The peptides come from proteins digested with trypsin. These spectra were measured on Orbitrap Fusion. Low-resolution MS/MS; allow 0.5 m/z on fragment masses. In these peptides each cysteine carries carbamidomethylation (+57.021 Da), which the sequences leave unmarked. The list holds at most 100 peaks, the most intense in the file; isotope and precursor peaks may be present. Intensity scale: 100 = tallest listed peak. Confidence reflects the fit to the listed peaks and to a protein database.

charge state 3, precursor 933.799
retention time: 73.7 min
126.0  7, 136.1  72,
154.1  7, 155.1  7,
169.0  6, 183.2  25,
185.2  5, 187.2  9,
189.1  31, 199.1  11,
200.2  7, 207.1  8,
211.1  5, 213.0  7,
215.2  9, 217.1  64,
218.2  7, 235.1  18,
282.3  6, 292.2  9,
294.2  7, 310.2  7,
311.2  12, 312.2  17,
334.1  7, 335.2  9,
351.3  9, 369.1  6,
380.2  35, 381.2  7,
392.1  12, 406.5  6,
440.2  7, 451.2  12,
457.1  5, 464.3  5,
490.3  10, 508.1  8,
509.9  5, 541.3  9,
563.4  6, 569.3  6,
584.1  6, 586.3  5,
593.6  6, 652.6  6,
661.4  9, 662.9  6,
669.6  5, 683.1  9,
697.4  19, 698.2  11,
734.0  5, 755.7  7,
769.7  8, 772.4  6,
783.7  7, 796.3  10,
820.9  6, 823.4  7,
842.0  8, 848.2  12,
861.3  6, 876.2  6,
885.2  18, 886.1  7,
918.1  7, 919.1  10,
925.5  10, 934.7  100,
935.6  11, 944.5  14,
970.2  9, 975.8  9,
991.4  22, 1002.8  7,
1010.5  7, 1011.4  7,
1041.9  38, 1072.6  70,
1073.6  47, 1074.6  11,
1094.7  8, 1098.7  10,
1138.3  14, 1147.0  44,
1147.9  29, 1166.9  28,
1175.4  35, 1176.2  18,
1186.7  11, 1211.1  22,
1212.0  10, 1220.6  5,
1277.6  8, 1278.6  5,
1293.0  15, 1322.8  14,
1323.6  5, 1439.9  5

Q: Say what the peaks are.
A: 136.1 (imm. Y); 1072.6 (y9); 217.1 (b2); 1073.6 (y9 M+1); 1147.0 (y20 2+); 1041.9 (y18 2+); 380.2 (b3); 1175.4 (y21 2+); 189.1 (a2); 991.4 (y17 2+); 1211.1 (y22 2+); 697.4 (y6); 885.2 (y15 2+ or b24 3+); 1322.8 (y11); 451.2 (b4); 698.2 (y6 M+1); 199.1 (b2-H2O); 490.3 (b5-H2O); 541.3 (y5); 381.2 (b3 M+1); 593.6 (y10 2+); 1323.6 (y11 M+1)

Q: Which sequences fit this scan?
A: SEYAGPITIVSDEDHLPYDRPPLSK (very high)

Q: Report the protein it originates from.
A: FAD-dependent pyridine nucleotide-disulfide oxidoreductase (MSMEI_1381, I7G5J6), residues 29 to 53.

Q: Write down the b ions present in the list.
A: b2, b3 and b4.

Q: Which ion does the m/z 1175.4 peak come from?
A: The peak at m/z 1175.4 is y21 2+: the last 21 residues (GPITIVSDEDHLPYDRPPLSK), charge 2+.